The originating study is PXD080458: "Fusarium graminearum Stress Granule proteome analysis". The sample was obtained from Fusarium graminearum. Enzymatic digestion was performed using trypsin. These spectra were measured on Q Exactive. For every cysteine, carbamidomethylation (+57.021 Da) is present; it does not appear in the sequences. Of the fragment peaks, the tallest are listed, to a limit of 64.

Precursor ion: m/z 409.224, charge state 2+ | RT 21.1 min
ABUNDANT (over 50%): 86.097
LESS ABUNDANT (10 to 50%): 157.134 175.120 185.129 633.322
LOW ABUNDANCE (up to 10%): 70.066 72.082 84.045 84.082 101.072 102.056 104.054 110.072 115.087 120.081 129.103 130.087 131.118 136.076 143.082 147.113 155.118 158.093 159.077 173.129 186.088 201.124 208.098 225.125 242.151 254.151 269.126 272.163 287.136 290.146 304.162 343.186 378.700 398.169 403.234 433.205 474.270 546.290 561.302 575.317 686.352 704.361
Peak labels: 175.120 y1 +R; 304.162 y2 +E; 433.205 y3 +E; 546.290 y4 +L; 633.322 y5 +S; 704.361 y6 +A; 185.129 b2 +LA; 272.163 b3 +S; 158.093 y1-NH3; 287.136 y2-NH3; 686.352 y6-H2O; 254.151 b3-H2O; 157.134 a2; 159.077 int(AS); 173.129 int(SL-CO); 201.124 int(SL); 84.045 immonium E-H2O; 86.097 immonium L/I; 102.056 immonium E
Peptide: LASLEER (0.99)
Mods: none | Theoretical neutral mass: 816.4341 Da | Precursor neutral mass: 816.433 Da | Order taken from the database: none